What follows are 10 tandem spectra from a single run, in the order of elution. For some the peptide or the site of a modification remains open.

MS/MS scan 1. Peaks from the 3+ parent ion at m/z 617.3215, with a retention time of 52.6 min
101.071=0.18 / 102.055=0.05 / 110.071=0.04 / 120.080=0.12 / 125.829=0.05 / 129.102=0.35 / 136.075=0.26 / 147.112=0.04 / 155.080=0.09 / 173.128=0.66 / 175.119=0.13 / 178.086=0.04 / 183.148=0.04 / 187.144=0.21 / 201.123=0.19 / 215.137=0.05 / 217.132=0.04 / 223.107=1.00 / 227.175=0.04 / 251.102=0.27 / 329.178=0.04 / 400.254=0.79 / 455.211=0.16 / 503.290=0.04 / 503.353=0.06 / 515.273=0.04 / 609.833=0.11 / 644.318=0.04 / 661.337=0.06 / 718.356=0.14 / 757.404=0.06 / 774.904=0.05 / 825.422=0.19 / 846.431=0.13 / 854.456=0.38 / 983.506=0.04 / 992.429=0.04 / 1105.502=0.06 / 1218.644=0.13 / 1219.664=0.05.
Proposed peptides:
- TVTINCPFKTENAQKR | high, 90%
Modifications: none | Chemical formula: C79H132N24O25S | Bonds covered: 6 of 15 | From protein: Polymeric immunoglobulin receptor (PIGR, P01833) | Species: Homo sapiens | Stretches of unproven order: T1-V2, P7-K15
Assignments:
101.071=0.18 [Imm-Q] / 102.055=0.05 [Imm-E] / 110.071=0.04 [none] / 120.080=0.12 [Imm-F] / 125.829=0.05 [none] / 129.102=0.35 [none] / 136.075=0.26 [none] / 147.112=0.04 [none] / 155.080=0.09 [none] / 173.128=0.66 [a2] / 175.119=0.13 [y1] / 178.086=0.04 [none] / 183.148=0.04 [none] / 187.144=0.21 [none] / 201.123=0.19 [b2] / 215.137=0.05 [none] / 217.132=0.04 [none] / 223.107=1.00 [none] / 227.175=0.04 [none] / 251.102=0.27 [none] / 329.178=0.04 [none] / 400.254=0.79 [none] / 455.211=0.16 [none] / 503.290=0.04 [none] / 503.353=0.06 [none] / 515.273=0.04 [none] / 609.833=0.11 [y10(2+)] / 644.318=0.04 [none] / 661.337=0.06 [y11(2+)] / 718.356=0.14 [y12(2+)] / 757.404=0.06 [none] / 774.904=0.05 [y13(2+)] / 825.422=0.19 [y14(2+)] / 846.431=0.13 [none] / 854.456=0.38 [none] / 983.506=0.04 [none] / 992.429=0.04 [none] / 1105.502=0.06 [none] / 1218.644=0.13 [y10] / 1219.664=0.05 [none].
Looks chimeric with: SYEPLEDPGVK, 2+, precursor 617.30. Ions: 147.112 [y1], 251.102 [b2], 400.254 [y4], 757.404 [y7], 854.456 [y8], 983.506 [y9]

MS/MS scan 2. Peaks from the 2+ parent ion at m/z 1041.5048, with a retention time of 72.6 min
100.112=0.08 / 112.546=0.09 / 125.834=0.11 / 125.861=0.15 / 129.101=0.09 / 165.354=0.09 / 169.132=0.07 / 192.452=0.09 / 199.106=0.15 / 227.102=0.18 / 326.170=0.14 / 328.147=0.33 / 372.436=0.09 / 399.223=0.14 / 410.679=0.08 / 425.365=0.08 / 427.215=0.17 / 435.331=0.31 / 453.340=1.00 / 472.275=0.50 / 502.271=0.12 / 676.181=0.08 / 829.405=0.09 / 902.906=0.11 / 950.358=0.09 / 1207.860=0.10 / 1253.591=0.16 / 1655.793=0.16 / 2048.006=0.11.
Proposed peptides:
- TPEVTCVVVDVSHEDPEVK | high, 90%
Modifications: none | Chemical formula: C89H144N22O33S | Bonds covered: 5 of 18 | Stretches of unproven order: T1-P2, T5-V8, V9-D15, P16-K19
Assignments:
100.112=0.08 [none] / 112.546=0.09 [none] / 125.834=0.11 [none] / 125.861=0.15 [none] / 129.101=0.09 [y1-18] / 165.354=0.09 [none] / 169.132=0.07 [none] / 192.452=0.09 [none] / 199.106=0.15 [b2] / 227.102=0.18 [none] / 326.170=0.14 [int PEV] / 328.147=0.33 [b3] / 372.436=0.09 [none] / 399.223=0.14 [a4] / 410.679=0.08 [none] / 425.365=0.08 [none] / 427.215=0.17 [b4] / 435.331=0.31 [none] / 453.340=1.00 [none] / 472.275=0.50 [y4] / 502.271=0.12 [none] / 676.181=0.08 [none] / 829.405=0.09 [b8] / 902.906=0.11 [none] / 950.358=0.09 [none] / 1207.860=0.10 [none] / 1253.591=0.16 [y11] / 1655.793=0.16 [y15] / 2048.006=0.11 [none].

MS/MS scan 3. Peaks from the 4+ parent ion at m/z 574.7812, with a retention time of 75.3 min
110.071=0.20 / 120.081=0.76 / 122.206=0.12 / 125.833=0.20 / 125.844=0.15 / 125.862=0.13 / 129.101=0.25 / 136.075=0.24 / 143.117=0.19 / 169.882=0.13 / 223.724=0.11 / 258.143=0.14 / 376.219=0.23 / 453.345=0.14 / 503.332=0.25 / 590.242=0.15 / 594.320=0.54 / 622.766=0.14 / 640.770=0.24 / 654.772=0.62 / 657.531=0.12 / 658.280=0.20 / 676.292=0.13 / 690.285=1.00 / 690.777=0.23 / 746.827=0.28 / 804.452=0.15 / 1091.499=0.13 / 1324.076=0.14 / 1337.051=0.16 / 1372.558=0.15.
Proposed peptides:
- KGDTFSCM(+15.99)VGHEALPLAFTQK | high, 90%
Modifications: oxidation on M8 | Chemical formula: C101H158N26O31S2 | Bonds covered: 6 of 20 | From protein: Immunoglobulin heavy constant alpha 1 (IGHA1, P01876) | Species: Homo sapiens | Stretches of unproven order: K1-H11, P15-L16, A17-F18, T19-K21
Assignments:
110.071=0.20 [Imm-H] / 120.081=0.76 [Imm-F] / 122.206=0.12 [none] / 125.833=0.20 [none] / 125.844=0.15 [none] / 125.862=0.13 [none] / 129.101=0.25 [y1-18] / 136.075=0.24 [none] / 143.117=0.19 [none] / 169.882=0.13 [none] / 223.724=0.11 [none] / 258.143=0.14 [y2-17] / 376.219=0.23 [y3] / 453.345=0.14 [none] / 503.332=0.25 [none] / 590.242=0.15 [b11(2+)] / 594.320=0.54 [y5] / 622.766=0.14 [none] / 640.770=0.24 [none] / 654.772=0.62 [b12(2+)] / 657.531=0.12 [none] / 658.280=0.20 [none] / 676.292=0.13 [none] / 690.285=1.00 [b13(2+)] / 690.777=0.23 [none] / 746.827=0.28 [b14(2+)] / 804.452=0.15 [y7] / 1091.499=0.13 [none] / 1324.076=0.14 [none] / 1337.051=0.16 [none] / 1372.558=0.15 [none].

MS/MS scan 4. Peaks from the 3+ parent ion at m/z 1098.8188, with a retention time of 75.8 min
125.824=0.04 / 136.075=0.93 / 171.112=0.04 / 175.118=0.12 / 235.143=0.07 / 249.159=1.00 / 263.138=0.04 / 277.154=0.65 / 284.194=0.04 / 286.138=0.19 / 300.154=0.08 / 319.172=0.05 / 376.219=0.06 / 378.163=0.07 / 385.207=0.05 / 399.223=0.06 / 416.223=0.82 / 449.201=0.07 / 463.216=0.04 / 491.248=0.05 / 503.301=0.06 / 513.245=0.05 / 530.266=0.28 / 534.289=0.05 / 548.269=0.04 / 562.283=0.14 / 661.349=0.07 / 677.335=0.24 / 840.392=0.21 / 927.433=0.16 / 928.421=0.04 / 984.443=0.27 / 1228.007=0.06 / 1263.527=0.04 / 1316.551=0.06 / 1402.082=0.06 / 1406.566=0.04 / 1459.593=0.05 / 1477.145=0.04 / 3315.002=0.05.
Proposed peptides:
- IYVDAVINHM(+15.99)CGNAVSAGTSSTCGSYFNPGSR | high, 90%
Modifications: oxidation on M10 | Chemical formula: C138H212N40O48S3 | Bonds covered: 13 of 31 | Stretches of unproven order: I1-Y2, I7-C23, G30-S31
Assignments:
125.824=0.04 [none] / 136.075=0.93 [Imm-Y] / 171.112=0.04 [int AV] / 175.118=0.12 [y1] / 235.143=0.07 [int YV-28] / 249.159=1.00 [a2] / 263.138=0.04 [int YV] / 277.154=0.65 [b2] / 284.194=0.04 [int AVI] / 286.138=0.19 [int VDA] / 300.154=0.08 [none] / 319.172=0.05 [y3] / 376.219=0.06 [b3] / 378.163=0.07 [int YVD] / 385.207=0.05 [int VDAV] / 399.223=0.06 [int DAVI] / 416.223=0.82 [y4] / 449.201=0.07 [int YVDA] / 463.216=0.04 [none] / 491.248=0.05 [b4] / 503.301=0.06 [none] / 513.245=0.05 [y5-17] / 530.266=0.28 [y5] / 534.289=0.05 [a5] / 548.269=0.04 [none] / 562.283=0.14 [b5] / 661.349=0.07 [b6] / 677.335=0.24 [y6] / 840.392=0.21 [y7] / 927.433=0.16 [y8] / 928.421=0.04 [none] / 984.443=0.27 [y9] / 1228.007=0.06 [none] / 1263.527=0.04 [none] / 1316.551=0.06 [none] / 1402.082=0.06 [none] / 1406.566=0.04 [none] / 1459.593=0.05 [none] / 1477.145=0.04 [none] / 3315.002=0.05 [none].

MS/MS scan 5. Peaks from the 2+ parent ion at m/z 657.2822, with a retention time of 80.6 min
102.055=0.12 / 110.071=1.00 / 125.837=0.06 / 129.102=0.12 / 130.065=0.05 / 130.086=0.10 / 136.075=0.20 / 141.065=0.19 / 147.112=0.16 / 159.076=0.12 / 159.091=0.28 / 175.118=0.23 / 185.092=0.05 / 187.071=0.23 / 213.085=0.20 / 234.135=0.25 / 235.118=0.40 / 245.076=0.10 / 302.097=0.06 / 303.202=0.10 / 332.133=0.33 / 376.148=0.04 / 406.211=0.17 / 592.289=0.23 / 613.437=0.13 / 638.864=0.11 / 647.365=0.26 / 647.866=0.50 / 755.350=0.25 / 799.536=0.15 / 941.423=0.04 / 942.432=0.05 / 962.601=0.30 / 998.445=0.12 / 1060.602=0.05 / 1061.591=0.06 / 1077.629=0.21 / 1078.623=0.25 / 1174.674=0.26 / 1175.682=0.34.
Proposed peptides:
- ADEGWYWCGVK | very high, 99%
Modifications: none | Chemical formula: C61H80N14O17S | Bonds covered: 8 of 10 | From protein: Polymeric immunoglobulin receptor (PIGR, P01833) | Species: Homo sapiens | Stretches of unproven order: A1-D2, G9-V10
Assignments:
102.055=0.12 [Imm-E] / 110.071=1.00 [none] / 125.837=0.06 [none] / 129.102=0.12 [y1-18] / 130.065=0.05 [none] / 130.086=0.10 [y1-17] / 136.075=0.20 [Imm-Y] / 141.065=0.19 [none] / 147.112=0.16 [y1] / 159.076=0.12 [a2] / 159.091=0.28 [Imm-W] / 175.118=0.23 [none] / 185.092=0.05 [none] / 187.071=0.23 [b2] / 213.085=0.20 [none] / 234.135=0.25 [none] / 235.118=0.40 [none] / 245.076=0.10 [none] / 302.097=0.06 [int DEG] / 303.202=0.10 [y3] / 332.133=0.33 [none] / 376.148=0.04 [none] / 406.211=0.17 [y4] / 592.289=0.23 [y5] / 613.437=0.13 [none] / 638.864=0.11 [none] / 647.365=0.26 [none] / 647.866=0.50 [none] / 755.350=0.25 [y6] / 799.536=0.15 [none] / 941.423=0.04 [y7] / 942.432=0.05 [y7 M+1] / 962.601=0.30 [none] / 998.445=0.12 [y8] / 1060.602=0.05 [none] / 1061.591=0.06 [none] / 1077.629=0.21 [none] / 1078.623=0.25 [none] / 1174.674=0.26 [none] / 1175.682=0.34 [none].

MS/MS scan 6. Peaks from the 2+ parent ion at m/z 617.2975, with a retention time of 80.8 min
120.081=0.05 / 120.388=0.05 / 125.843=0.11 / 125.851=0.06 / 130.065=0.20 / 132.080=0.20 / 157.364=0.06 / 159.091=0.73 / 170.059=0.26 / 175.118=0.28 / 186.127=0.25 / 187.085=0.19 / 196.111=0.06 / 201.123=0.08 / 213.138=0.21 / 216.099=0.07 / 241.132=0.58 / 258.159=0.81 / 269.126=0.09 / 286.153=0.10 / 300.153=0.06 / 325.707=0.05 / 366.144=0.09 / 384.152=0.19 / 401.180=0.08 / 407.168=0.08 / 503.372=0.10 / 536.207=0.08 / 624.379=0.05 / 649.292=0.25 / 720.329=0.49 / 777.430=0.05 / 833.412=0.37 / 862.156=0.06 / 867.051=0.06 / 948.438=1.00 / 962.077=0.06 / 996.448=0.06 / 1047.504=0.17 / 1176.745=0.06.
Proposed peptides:
- WVDIALECER | very high, 99%
Modifications: none | Chemical formula: C54H84N14O17S | Bonds covered: 8 of 9 | Stretches of unproven order: C8-E9
Assignments:
120.081=0.05 [none] / 120.388=0.05 [none] / 125.843=0.11 [none] / 125.851=0.06 [none] / 130.065=0.20 [none] / 132.080=0.20 [none] / 157.364=0.06 [none] / 159.091=0.73 [Imm-W] / 170.059=0.26 [none] / 175.118=0.28 [y1] / 186.127=0.25 [none] / 187.085=0.19 [none] / 196.111=0.06 [none] / 201.123=0.08 [none] / 213.138=0.21 [none] / 216.099=0.07 [none] / 241.132=0.58 [none] / 258.159=0.81 [a2] / 269.126=0.09 [none] / 286.153=0.10 [b2] / 300.153=0.06 [int DIA] / 325.707=0.05 [none] / 366.144=0.09 [none] / 384.152=0.19 [none] / 401.180=0.08 [b3] / 407.168=0.08 [y3] / 503.372=0.10 [none] / 536.207=0.08 [y4] / 624.379=0.05 [none] / 649.292=0.25 [y5] / 720.329=0.49 [y6] / 777.430=0.05 [none] / 833.412=0.37 [y7] / 862.156=0.06 [none] / 867.051=0.06 [none] / 948.438=1.00 [y8] / 962.077=0.06 [none] / 996.448=0.06 [none] / 1047.504=0.17 [y9] / 1176.745=0.06 [none].

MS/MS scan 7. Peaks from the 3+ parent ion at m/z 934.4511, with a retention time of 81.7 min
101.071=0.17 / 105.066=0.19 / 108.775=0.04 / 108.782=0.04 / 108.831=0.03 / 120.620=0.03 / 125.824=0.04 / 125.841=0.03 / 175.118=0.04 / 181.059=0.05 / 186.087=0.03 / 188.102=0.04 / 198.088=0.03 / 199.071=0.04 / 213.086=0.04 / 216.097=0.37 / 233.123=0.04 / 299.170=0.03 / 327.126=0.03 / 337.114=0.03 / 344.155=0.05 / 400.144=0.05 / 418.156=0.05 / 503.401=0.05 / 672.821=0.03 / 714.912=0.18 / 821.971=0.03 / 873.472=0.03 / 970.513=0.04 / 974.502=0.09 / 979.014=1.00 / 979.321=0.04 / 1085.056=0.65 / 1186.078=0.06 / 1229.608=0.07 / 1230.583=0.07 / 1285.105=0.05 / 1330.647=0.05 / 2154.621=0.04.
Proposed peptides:
- SQQSSDPDPNCVDRPVEGYLAVAVVR | high, 90%
Modifications: none | Chemical formula: C118H189N35O42S | Bonds covered: 9 of 25 | From protein: Lactotransferrin (LTF, P02788) | Species: Homo sapiens | Stretches of unproven order: S1-Q2, S5-D6, P7-D8, P9-N10, V12-D13, R14-V25
Assignments:
101.071=0.17 [Imm-Q] / 105.066=0.19 [none] / 108.775=0.04 [none] / 108.782=0.04 [none] / 108.831=0.03 [none] / 120.620=0.03 [none] / 125.824=0.04 [none] / 125.841=0.03 [none] / 175.118=0.04 [y1] / 181.059=0.05 [none] / 186.087=0.03 [none] / 188.102=0.04 [a2] / 198.088=0.03 [b2-18] / 199.071=0.04 [b2-17] / 213.086=0.04 [int DP] / 216.097=0.37 [b2] / 233.123=0.04 [none] / 299.170=0.03 [none] / 327.126=0.03 [b3-17] / 337.114=0.03 [none] / 344.155=0.05 [b3] / 400.144=0.05 [none] / 418.156=0.05 [int QSSD] / 503.401=0.05 [none] / 672.821=0.03 [none] / 714.912=0.18 [y13(2+)] / 821.971=0.03 [y15(2+)] / 873.472=0.03 [y16(2+)] / 970.513=0.04 [y18-17(2+)] / 974.502=0.09 [none] / 979.014=1.00 [y18(2+)] / 979.321=0.04 [none] / 1085.056=0.65 [y20(2+)] / 1186.078=0.06 [y22(2+)] / 1229.608=0.07 [y23(2+)] / 1230.583=0.07 [none] / 1285.105=0.05 [y24-17(2+)] / 1330.647=0.05 [none] / 2154.621=0.04 [none].

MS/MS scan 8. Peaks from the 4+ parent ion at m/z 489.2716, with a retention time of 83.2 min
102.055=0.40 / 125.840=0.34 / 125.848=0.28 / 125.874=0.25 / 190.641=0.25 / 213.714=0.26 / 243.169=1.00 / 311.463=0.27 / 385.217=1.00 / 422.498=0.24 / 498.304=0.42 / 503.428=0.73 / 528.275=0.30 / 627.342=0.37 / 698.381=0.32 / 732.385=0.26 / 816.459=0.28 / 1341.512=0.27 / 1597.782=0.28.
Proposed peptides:
- RVELEAALQQAKEELAR | high, 90%
Modifications: none | Chemical formula: C83H144N26O28 | Bonds covered: 5 of 16 | From protein: Keratin, type II cytoskeletal 4 (KRT4, P19013) | Species: Homo sapiens | Stretches of unproven order: R1-E3, A7-Q10, A11-R17
Assignments:
102.055=0.40 [Imm-E] / 125.840=0.34 [none] / 125.848=0.28 [none] / 125.874=0.25 [none] / 190.641=0.25 [none] / 213.714=0.26 [none] / 243.169=1.00 [none] / 311.463=0.27 [none] / 385.217=1.00 [b3] / 422.498=0.24 [none] / 498.304=0.42 [b4] / 503.428=0.73 [none] / 528.275=0.30 [y9-17(2+)] / 627.342=0.37 [b5] / 698.381=0.32 [b6] / 732.385=0.26 [none] / 816.459=0.28 [y7] / 1341.512=0.27 [none] / 1597.782=0.28 [none].

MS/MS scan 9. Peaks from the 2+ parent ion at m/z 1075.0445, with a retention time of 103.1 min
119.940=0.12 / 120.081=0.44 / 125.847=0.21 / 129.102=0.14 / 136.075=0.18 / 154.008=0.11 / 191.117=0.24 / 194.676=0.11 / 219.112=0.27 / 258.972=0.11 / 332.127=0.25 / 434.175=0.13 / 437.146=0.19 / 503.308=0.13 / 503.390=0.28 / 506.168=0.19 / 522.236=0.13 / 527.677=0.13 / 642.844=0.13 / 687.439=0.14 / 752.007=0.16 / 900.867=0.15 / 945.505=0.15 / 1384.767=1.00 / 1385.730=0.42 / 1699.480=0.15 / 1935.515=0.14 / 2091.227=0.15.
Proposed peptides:
- AFCDLSQPQTLEELNTVLK | low, 60%
- other | low, 40%
Assignments:
119.940=0.12 [none] / 120.081=0.44 [Imm-F] / 125.847=0.21 [none] / 129.102=0.14 [y1-18] / 136.075=0.18 [none] / 154.008=0.11 [none] / 191.117=0.24 [a2] / 194.676=0.11 [none] / 219.112=0.27 [b2] / 258.972=0.11 [none] / 332.127=0.25 [int CDL] / 434.175=0.13 [none] / 437.146=0.19 [b4] / 503.308=0.13 [none] / 503.390=0.28 [none] / 506.168=0.19 [none] / 522.236=0.13 [none] / 527.677=0.13 [none] / 642.844=0.13 [none] / 687.439=0.14 [y6] / 752.007=0.16 [none] / 900.867=0.15 [none] / 945.505=0.15 [none] / 1384.767=1.00 [y12] / 1385.730=0.42 [none] / 1699.480=0.15 [none] / 1935.515=0.14 [none] / 2091.227=0.15 [none].

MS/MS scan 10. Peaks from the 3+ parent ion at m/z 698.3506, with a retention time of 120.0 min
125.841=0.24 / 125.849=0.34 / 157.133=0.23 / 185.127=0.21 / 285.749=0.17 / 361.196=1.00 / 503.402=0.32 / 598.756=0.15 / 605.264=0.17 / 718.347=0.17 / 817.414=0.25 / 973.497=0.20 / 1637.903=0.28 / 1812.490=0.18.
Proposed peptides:
- ALASYVAACQAAGVVIEDWR | high, 90%
Modifications: none | Chemical formula: C93H145N25O28S | Bonds covered: 6 of 19 | From protein: IgGFc-binding protein (FCGBP, Q9Y6R7) | Species: Homo sapiens | Stretches of unproven order: A1-L2, A3-A12, G13-V14, E17-D18, W19-R20
Assignments:
125.841=0.24 [none] / 125.849=0.34 [none] / 157.133=0.23 [a2] / 185.127=0.21 [b2] / 285.749=0.17 [none] / 361.196=1.00 [y2] / 503.402=0.32 [none] / 598.756=0.15 [none] / 605.264=0.17 [y4] / 718.347=0.17 [y5] / 817.414=0.25 [y6] / 973.497=0.20 [y8] / 1637.903=0.28 [none] / 1812.490=0.18 [none].

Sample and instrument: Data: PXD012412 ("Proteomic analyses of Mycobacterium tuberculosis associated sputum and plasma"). Organisms in this study: Mycobacterium tuberculosis and Homo sapiens. Proteomic survey of sputum and blood plasma from people with active tuberculosis, latent tuberculosis and healthy individuals, aiming to find biomarkers that distinguish infection outcomes. Proteins digested by filter-aided sample preparation (FASP) with trypsin; shotgun LC-MS/MS on an Ultimate 3000 nano-LC coupled to a Q Exactive mass spectrometer, data-dependent acquisition. Recorded for this sample: extract: FASP tryptic digest. Protease: trypsin. The measurements used Q Exactive as the mass spectrometer and HCD for fragmentation.